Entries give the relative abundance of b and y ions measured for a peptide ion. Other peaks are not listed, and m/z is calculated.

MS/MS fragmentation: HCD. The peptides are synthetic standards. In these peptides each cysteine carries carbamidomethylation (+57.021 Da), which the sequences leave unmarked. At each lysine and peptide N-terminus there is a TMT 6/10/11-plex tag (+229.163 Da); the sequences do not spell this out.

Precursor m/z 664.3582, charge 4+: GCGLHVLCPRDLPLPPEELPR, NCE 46
[
175.119 -> 0.290 y1
272.172 -> 0.330 y2
287.192 -> 0.070 b1
370.701 -> 0.170 y6^2+
377.697 -> 0.620 b5^2+
385.256 -> 0.290 y3
419.227 -> 0.230 y7^2+
427.231 -> 0.170 b6^2+
447.222 -> 0.200 b2
483.773 -> 0.100 b7^2+
498.922 -> 0.230 b11^3+
504.244 -> 0.810 b3
514.298 -> 0.340 y4
536.616 -> 0.050 b12^3+
563.789 -> 0.070 b8^2+
568.967 -> 0.030 b13^3+
617.328 -> 1.000 b4
643.341 -> 0.240 y5
690.366 -> 0.030 b10^2+
740.394 -> 0.710 y6
747.879 -> 0.550 b11^2+
754.387 -> 0.220 b5
764.928 -> 0.040 y13^2+
804.421 -> 0.060 b12^2+
837.446 -> 0.350 y7
844.943 -> 0.040 y14^2+
852.947 -> 0.040 b13^2+
853.455 -> 0.150 b6
901.485 -> 0.040 y15^2+
966.539 -> 0.080 b7
1047.583 -> 0.070 y9
1160.667 -> 0.030 y10
]

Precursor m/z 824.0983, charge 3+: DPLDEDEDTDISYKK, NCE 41
[
345.197 -> 1.000 b1
367.270 -> 0.030 y2^2+
376.276 -> 0.310 y1
442.250 -> 0.090 b2
448.802 -> 0.040 y3^2+
492.318 -> 0.100 y4^2+
548.860 -> 0.270 y5^2+
555.334 -> 0.130 b3
606.374 -> 0.030 y6^2+
656.897 -> 0.090 y7^2+
670.361 -> 0.350 b4
714.411 -> 0.030 y8^2+
733.534 -> 0.080 y2
778.932 -> 0.040 y9^2+
799.404 -> 0.080 b5
836.446 -> 0.020 y10^2+
896.597 -> 0.060 y3
900.967 -> 0.030 y11^2+
914.430 -> 0.180 b6
958.480 -> 0.030 y12^2+
983.629 -> 0.130 y4
1043.473 -> 0.040 b7
1063.549 -> 0.040 y14^2+
1096.713 -> 0.050 y5
1158.500 -> 0.080 b8
1211.740 -> 0.030 y6
1312.788 -> 0.020 y7
1374.575 -> 0.090 b10
1427.815 -> 0.020 y8
1487.659 -> 0.010 b11
]

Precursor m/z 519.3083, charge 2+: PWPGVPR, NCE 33
[
175.119 -> 0.514 y1
272.172 -> 0.444 y2
327.223 -> 0.042 b1
371.240 -> 0.042 y3
428.262 -> 0.069 y4
513.302 -> 0.750 b2
525.314 -> 0.958 y5
667.377 -> 0.583 b4
711.394 -> 0.181 y6
766.445 -> 1.000 b5
]

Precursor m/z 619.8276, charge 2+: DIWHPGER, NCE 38
[
175.119 -> 0.970 y1
304.162 -> 0.040 y2
345.197 -> 1.000 b1
361.183 -> 0.050 y3
391.213 -> 0.130 b4^2+
458.236 -> 0.620 y4
458.281 -> 0.480 b2
468.250 -> 0.050 b6^2+
532.772 -> 0.100 b7^2+
595.295 -> 0.320 y5
644.361 -> 0.830 b3
781.419 -> 0.730 b4
894.458 -> 0.530 y7
]

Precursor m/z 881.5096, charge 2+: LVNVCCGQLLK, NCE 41
[
343.254 -> 1.000 b1
376.276 -> 0.550 y1
442.323 -> 0.420 b2
489.360 -> 0.250 y2
556.366 -> 0.730 b3
602.444 -> 0.180 y3
655.434 -> 0.240 b4
730.502 -> 0.040 y4
815.465 -> 0.100 b5
975.495 -> 0.050 b6
1032.517 -> 0.070 b7
1107.585 -> 0.100 y7
1160.575 -> 0.170 b8
1206.654 -> 0.020 y8
1273.659 -> 0.040 b9
1320.697 -> 0.030 y9
1419.765 -> 0.020 y10
]

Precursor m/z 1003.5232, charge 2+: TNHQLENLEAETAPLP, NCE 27
[
116.071 -> 0.133 y1
229.155 -> 0.067 y2
326.207 -> 0.755 y3
397.245 -> 0.178 y4
445.261 -> 0.022 b2
498.292 -> 0.022 y5
582.320 -> 0.089 b3
590.320 -> 0.333 b8^2+
654.841 -> 0.844 b9^2+
690.359 -> 0.755 b10^2+
710.378 -> 0.089 b4
754.881 -> 1.000 b11^2+
805.405 -> 0.667 b12^2+
823.462 -> 0.133 b5
827.415 -> 0.022 y8
840.923 -> 0.489 b13^2+
889.450 -> 0.289 b14^2+
945.992 -> 0.200 b15^2+
952.505 -> 0.156 b6
1066.548 -> 0.067 b7
1179.632 -> 0.133 b8
1308.675 -> 0.156 b9
1379.712 -> 0.089 b10
1508.754 -> 0.111 b11
1609.802 -> 0.089 b12
1680.839 -> 0.244 b13
]